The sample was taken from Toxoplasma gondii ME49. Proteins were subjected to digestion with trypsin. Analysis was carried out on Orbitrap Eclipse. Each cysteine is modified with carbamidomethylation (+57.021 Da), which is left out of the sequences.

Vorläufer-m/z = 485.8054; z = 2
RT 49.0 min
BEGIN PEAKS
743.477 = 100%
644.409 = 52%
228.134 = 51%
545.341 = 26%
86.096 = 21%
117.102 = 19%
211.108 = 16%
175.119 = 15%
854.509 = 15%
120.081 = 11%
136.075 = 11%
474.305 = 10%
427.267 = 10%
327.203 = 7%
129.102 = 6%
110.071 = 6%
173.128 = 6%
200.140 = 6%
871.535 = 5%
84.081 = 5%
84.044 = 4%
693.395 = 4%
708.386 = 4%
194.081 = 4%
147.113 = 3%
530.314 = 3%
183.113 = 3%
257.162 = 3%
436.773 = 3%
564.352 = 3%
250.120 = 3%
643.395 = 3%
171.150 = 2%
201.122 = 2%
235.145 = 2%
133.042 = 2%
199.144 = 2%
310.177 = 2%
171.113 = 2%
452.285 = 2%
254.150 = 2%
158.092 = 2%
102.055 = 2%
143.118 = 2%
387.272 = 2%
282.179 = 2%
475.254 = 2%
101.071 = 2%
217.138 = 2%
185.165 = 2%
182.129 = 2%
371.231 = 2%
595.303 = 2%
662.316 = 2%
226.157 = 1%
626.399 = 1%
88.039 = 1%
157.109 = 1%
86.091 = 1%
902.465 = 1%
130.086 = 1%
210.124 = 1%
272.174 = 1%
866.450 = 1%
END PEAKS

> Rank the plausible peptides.
VQVVASLVR [0.99]

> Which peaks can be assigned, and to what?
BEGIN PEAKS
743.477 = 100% [y7]
644.409 = 52% [y6]
228.134 = 51% [b2]
545.341 = 26% [y5]
86.096 = 21% [imm. L/I]
117.102 = 19% [none]
211.108 = 16% [b2-NH3]
175.119 = 15% [y1]
854.509 = 15% [y8-NH3]
120.081 = 11% [none]
136.075 = 11% [none]
474.305 = 10% [y4]
427.267 = 10% [y8-H2O++]
327.203 = 7% [b3]
129.102 = 6% [none]
110.071 = 6% [none]
173.128 = 6% [internal SL-CO]
200.140 = 6% [a2]
871.535 = 5% [y8]
84.081 = 5% [none]
84.044 = 4% [imm. Q-NH3]
693.395 = 4% [none]
708.386 = 4% [none]
194.081 = 4% [none]
147.113 = 3% [none]
530.314 = 3% [none]
183.113 = 3% [internal SL-H2O]
257.162 = 3% [y2-NH3]
436.773 = 3% [none]
564.352 = 3% [none]
250.120 = 3% [none]
643.395 = 3% [none]
171.150 = 2% [internal VV-CO]
201.122 = 2% [internal SL]
235.145 = 2% [none]
133.042 = 2% [none]
199.144 = 2% [internal VV]
310.177 = 2% [b3-NH3]
171.113 = 2% [internal VA]
452.285 = 2% [none]
254.150 = 2% [none]
158.092 = 2% [y1-NH3]
102.055 = 2% [none]
143.118 = 2% [internal VA-CO]
387.272 = 2% [y3]
282.179 = 2% [none]
475.254 = 2% [none]
101.071 = 2% [imm. Q]
217.138 = 2% [none]
185.165 = 2% [none]
182.129 = 2% [none]
371.231 = 2% [internal VASL]
595.303 = 2% [none]
662.316 = 2% [none]
226.157 = 1% [none]
626.399 = 1% [y6-H2O]
88.039 = 1% [none]
157.109 = 1% [y1-H2O]
86.091 = 1% [none]
902.465 = 1% [none]
130.086 = 1% [none]
210.124 = 1% [b2-H2O]
272.174 = 1% [none]
866.450 = 1% [none]
END PEAKS

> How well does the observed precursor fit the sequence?
Calculation gives m/z 485.8058, hence an error of -0.9 ppm.